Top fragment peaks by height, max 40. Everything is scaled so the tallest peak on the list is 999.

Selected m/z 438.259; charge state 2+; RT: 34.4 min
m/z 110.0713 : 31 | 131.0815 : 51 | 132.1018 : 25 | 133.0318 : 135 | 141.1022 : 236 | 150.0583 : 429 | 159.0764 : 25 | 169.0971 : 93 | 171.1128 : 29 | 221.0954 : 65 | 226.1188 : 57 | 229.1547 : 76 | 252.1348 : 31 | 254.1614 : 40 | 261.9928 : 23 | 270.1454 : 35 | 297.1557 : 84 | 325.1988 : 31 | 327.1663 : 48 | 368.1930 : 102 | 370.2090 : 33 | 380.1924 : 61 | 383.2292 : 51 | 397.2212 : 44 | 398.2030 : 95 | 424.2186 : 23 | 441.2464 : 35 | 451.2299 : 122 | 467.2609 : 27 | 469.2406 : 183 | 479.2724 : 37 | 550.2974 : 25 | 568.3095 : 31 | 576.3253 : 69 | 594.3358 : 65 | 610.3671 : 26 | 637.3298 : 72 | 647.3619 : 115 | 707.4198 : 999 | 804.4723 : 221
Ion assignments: 132.1018: y1+ +L; 229.1547: y2+ +P; 383.2292: y4+ +PG; 610.3671: y6+ +RA; 707.4198: y7+ +P; 804.4723: y8+ +P; 169.0971: b2+ +AP; 647.3619: b7+; 141.1022: a2+; 226.1188: int(APG); 252.1348: int(PGP); 254.1614: int(PR); 325.1988: int(PRA); 479.2724: int(PRAPG); 576.3253: int(PPRAPG)
Proposed peptides:
- APPRAPGPL - 0.99
Modified residues: none | Chemical formula: C40H66N12O10 | Matched intensity: 53% | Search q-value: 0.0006 | Organism: Homo sapiens

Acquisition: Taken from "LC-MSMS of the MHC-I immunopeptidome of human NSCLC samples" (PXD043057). The analysed material came from Homo sapiens. Experimental condition: material: lung tumor tissue; clinical group: non-small cell lung carcinoma; extract: MHC class I immunoprecipitation (W6/32), eluted peptides. Proteolytic digestion was not part of the sample preparation. Instrument used: orbitrap.